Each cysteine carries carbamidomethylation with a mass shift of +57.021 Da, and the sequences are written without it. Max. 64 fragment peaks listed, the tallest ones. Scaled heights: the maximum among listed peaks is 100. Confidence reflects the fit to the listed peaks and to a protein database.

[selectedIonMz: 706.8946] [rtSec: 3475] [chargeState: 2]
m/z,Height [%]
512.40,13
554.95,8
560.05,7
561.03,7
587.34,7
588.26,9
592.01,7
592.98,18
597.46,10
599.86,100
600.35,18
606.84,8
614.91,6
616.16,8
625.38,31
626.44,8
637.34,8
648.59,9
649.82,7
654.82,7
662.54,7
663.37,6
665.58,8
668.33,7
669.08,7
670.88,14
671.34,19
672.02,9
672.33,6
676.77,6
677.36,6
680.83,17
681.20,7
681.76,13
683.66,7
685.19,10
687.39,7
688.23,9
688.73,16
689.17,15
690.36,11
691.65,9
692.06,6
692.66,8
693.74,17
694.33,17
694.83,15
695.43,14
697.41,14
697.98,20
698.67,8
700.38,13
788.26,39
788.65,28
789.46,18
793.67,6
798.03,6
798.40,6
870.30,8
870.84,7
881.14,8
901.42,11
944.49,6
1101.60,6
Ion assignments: y7+ 788.26, y8+ 901.42, y10+ 1101.60, b5+ 512.40, b6+ 625.38, precursor-H2O++ 697.98, b6+ M+1 626.44
Leading candidate: VVLEAIPGEMLNK 0.90
Calculated mass: 1411.7745 Da
Bonds covered: 3 of 12

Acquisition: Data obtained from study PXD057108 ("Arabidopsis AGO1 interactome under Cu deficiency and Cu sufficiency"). The sample material stems from Arabidopsis thaliana. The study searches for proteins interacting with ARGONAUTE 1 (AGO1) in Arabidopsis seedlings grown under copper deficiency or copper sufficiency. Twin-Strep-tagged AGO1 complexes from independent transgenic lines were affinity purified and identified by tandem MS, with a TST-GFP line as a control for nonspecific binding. Conditions of this sample: strain: Col-0; material: seedlings; time: 12 days growth; extract: Strep-Tactin affinity purification of TST-AGO1 complexes. Digestion enzyme: trypsin. The mass spectrometer used was Orbitrap Fusion, with CID as the fragmentation method. Expect fragment mass errors of up to 0.5 m/z.